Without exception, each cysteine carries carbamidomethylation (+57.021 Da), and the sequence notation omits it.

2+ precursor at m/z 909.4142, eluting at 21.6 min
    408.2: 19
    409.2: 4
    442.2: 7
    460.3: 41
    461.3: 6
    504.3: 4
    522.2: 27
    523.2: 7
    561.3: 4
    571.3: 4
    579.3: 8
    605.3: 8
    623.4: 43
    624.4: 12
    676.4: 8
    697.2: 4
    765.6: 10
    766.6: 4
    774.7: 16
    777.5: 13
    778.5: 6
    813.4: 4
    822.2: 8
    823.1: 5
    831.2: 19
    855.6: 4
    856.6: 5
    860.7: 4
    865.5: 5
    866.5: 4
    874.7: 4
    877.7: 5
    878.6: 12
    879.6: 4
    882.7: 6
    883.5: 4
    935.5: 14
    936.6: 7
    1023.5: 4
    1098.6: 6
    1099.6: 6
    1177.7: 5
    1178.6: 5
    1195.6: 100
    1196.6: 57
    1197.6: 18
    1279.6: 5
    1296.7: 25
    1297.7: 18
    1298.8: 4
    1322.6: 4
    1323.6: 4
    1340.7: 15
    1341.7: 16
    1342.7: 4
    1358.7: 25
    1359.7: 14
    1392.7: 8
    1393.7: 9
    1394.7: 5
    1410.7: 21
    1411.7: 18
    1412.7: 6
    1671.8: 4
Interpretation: (fo)-ELHNTPYGTTSEPSEK (90%)
PTMs: formylation on the N-terminus | Source protein: BTB/POZ domain-containing protein KCTD5 (Kctd5, Q8VC57) | Location: 208-223 | Taxon: Mus musculus
Peak identities: 1195.6 (y11); 1196.6 (y11 M+1); 623.4 (b5); 460.3 (y4); 522.2 (b4); 1296.7 (y12); 1358.7 (b12); 1410.7 (y13); 408.2 (b3); 831.2 (y15²⁺); 1297.7 (y12 M+1); 1411.7 (y13 M+1); 1341.7 (b12-NH3); 774.7 (y14²⁺); 1340.7 (b12-H2O); 935.5 (y9); 1359.7 (b12 M+1); 777.5 (y7); 624.4 (b5 M+1); 878.6 (y8); 765.6 (y14-H2O²⁺); 1393.7 (y13-NH3); 822.2 (y15-H2O²⁺); 605.3 (b5-H2O); 1392.7 (y13-H2O); 676.4 (y6); 442.2 (y4-H2O); 523.2 (b4 M+1); 936.6 (y9 M+1); 1098.6 (y10); 461.3 (y4 M+1); 778.5 (y7 M+1); 1177.7 (y11-H2O); 1394.7 (y13-NH3 M+1); 865.5 (b7-H2O); 1279.6 (y12-NH3); 1342.7 (b12-NH3 M+1); 1671.8 (b15); 883.5 (b7); 879.6 (y8 M+1); 409.2 (b3 M+1); 1023.5 (b9-H2O); 571.3 (y5-H2O); 504.3 (b4-H2O); 855.6 (a7)

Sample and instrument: The sample was obtained from Mus musculus. Peptides were produced with trypsin as the protease. The measurements used LTQ Orbitrap Velos as the mass spectrometer and CID for fragmentation. Low-resolution MS/MS; allow 0.5 m/z on fragment masses.